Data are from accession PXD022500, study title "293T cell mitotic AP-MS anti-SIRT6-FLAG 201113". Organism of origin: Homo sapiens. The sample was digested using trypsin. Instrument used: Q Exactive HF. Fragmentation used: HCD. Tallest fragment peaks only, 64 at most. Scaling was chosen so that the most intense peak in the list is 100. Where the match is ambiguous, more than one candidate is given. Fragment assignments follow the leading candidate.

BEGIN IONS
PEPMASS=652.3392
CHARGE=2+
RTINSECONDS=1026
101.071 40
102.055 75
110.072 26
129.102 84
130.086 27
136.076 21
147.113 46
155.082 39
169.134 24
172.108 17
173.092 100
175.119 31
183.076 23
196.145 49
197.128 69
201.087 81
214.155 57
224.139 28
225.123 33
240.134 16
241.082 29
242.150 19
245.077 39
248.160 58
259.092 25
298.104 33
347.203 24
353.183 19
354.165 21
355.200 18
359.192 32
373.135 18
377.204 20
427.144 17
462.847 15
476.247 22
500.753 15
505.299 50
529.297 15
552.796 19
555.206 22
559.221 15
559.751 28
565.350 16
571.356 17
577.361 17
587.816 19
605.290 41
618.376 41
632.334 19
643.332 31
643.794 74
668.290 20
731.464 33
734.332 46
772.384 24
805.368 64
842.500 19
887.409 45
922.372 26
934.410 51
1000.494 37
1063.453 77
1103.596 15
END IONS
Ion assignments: 101.071: Imm-Q | 102.055: a1 | 129.102: y1-18 | 130.086: y1-17 | 147.113: y1 | 173.092: a2 | 183.076: b2-18 | 201.087: b2 | 248.160: y2 | 298.104: b3-18 | 359.192: y3-18 | 373.135: internal-DEQ | 377.204: y3 | 427.144: b4-18 | 505.299: y4 | 555.206: b5-18 | 587.816: y10^2+ | 618.376: y5 | 643.332: p-18^2+ | 668.290: b6-18 | 731.464: y6 | 842.500: y7-17 | 1103.596: y9
Peptide candidates:
1) EADEQLIKETK (secure)
Chemical formula: C55H94N14O22
Calculated mass: 1302.6667 Da
Error: -2.2 ppm
Matched intensity: 41%
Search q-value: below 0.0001
Source protein: MAX gene-associated protein (MGA, Q8IWI9)
Taxon: Homo sapiens
Observed mass: 1302.664 Da
Residues the ladder does not order: D3-Q5